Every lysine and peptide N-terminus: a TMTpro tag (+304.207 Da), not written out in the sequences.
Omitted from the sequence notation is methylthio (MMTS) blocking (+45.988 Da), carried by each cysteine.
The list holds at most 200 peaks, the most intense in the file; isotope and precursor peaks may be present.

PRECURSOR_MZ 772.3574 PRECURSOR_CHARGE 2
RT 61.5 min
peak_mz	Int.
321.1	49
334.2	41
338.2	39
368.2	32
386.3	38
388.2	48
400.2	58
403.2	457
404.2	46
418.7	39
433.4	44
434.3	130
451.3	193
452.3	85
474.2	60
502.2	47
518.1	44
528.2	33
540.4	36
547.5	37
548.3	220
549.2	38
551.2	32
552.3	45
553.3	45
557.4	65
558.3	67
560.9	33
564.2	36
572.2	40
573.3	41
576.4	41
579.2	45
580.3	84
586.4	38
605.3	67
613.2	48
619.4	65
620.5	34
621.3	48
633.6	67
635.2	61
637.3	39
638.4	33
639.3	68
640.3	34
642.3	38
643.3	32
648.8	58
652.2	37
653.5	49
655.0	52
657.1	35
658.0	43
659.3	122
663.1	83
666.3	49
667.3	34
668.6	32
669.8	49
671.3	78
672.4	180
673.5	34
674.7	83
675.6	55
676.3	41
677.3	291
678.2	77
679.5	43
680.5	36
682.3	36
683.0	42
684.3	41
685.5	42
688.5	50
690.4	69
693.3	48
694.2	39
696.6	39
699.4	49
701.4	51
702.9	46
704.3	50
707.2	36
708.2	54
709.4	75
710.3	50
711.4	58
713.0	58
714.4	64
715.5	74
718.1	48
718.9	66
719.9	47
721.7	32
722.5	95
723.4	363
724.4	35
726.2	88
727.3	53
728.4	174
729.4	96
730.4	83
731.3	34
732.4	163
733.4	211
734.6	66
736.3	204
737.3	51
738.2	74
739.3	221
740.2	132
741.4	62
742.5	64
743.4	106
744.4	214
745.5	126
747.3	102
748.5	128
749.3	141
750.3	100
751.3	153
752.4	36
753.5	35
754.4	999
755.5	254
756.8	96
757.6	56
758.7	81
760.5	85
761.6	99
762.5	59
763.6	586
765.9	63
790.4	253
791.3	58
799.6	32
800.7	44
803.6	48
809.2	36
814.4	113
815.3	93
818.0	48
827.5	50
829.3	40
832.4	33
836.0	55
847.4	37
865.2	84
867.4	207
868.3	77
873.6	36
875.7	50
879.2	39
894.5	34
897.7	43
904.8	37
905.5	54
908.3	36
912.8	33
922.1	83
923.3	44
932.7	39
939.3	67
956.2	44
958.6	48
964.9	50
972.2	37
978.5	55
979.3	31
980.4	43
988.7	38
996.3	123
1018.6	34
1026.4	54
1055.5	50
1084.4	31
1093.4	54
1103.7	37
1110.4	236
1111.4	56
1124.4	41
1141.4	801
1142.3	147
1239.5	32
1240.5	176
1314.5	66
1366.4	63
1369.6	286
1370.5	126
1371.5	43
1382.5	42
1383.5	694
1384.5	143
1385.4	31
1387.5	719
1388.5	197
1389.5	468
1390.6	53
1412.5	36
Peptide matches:
1) ENELCSDVER (0.99)
Share of listed intensity explained: 33% | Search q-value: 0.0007 | From protein: Protein NPAT (NPAT, Q14207) | Protein positions: 1168-1177 | Species: Homo sapiens | Precursor neutral mass: 1542.700 Da | Residues the ladder does not order: none
Fragment matches: {"403.2": "y3", "605.3": "y5", "754.4": "y6", "867.4": "y7", "996.3": "y8", "1110.4": "y9", "434.3": "b1", "548.3": "b2", "677.3": "b3", "790.4": "b4", "939.3": "b5", "1026.4": "b6", "1141.4": "b7", "1240.5": "b8", "1369.6": "b9", "736.3": "y6-18", "659.3": "b3-18", "1124.4": "b7-17", "763.6": "parent-18^2", "404.2": "y3+i", "549.2": "b2+i", "678.2": "b3+i", "755.5": "y6+i", "791.3": "b4+i", "868.3": "y7+i", "1111.4": "y9+i", "1142.3": "b7+i", "1370.5": "b9+i"}

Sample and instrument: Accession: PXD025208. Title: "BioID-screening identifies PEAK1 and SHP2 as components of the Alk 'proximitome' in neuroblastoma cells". The specimen is from Homo sapiens. Digestion enzyme: trypsin. Measured on Orbitrap Fusion Lumos (CID). The fragment scans are low resolution (about ±0.5 m/z).